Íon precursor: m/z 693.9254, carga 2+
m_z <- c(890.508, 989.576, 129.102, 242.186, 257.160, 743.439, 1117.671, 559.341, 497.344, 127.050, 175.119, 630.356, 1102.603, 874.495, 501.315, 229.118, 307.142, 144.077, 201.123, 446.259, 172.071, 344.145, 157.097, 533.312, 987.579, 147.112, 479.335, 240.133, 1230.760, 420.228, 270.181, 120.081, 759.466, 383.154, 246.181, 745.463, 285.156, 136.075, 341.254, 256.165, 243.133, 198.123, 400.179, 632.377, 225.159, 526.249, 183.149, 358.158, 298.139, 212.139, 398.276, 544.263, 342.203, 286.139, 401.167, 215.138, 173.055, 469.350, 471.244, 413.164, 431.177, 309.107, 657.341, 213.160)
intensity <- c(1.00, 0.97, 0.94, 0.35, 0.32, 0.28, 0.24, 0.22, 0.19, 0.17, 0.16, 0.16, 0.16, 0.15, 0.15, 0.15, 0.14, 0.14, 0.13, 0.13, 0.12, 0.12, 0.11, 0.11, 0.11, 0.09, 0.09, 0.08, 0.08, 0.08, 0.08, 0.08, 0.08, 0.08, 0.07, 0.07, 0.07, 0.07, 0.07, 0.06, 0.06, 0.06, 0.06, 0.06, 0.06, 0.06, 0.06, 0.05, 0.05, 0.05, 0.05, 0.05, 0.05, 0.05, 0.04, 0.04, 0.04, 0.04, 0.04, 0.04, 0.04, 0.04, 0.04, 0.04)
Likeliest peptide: GVLKVFLENVIR
Reliability: near certain, 99%
Alternatives: none close
Modified residues: none; Elemental formula: C65H111N17O16; Calculated mass: 1385.8395 Da; Precursor mass error: -2.3 ppm; Matched intensity: 60%; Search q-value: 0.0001; Protein match: Histone H4 (H4C1, P62805); Position in protein: 57-68; Protein's organism: Homo sapiens
Assignments: 120.081: immonium F, 129.102: a2, 157.097: b2, 175.119: y1, 213.160: internal VL, 215.138: internal LE-28, 242.186: a3, 243.133: internal LE, 270.181: b3, 341.254: internal VLK, 398.276: b4, 469.350: a5, 479.335: b5-18, 497.344: b5, 501.315: y4, 559.341: y9^2+, 630.356: y5, 743.439: y6, 890.508: y7, 989.576: y8, 1117.671: y9, 1230.760: y10

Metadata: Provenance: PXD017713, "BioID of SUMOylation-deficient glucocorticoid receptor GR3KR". The sample under study is from Homo sapiens. Experimental condition: strain: Flp-In 293 T-REx; material: cells; genotype: BirA*-GR3KR SUMOylation-deficient glucocorticoid receptor (K277,293,703R), tetracycline-inducible; treatment: dexamethasone; time: 6 h; extract: Strep-Tactin biotin pull-down. Peptides were produced with trypsin as the protease. Instrument = LTQ Orbitrap Elite; fragmentation = HCD.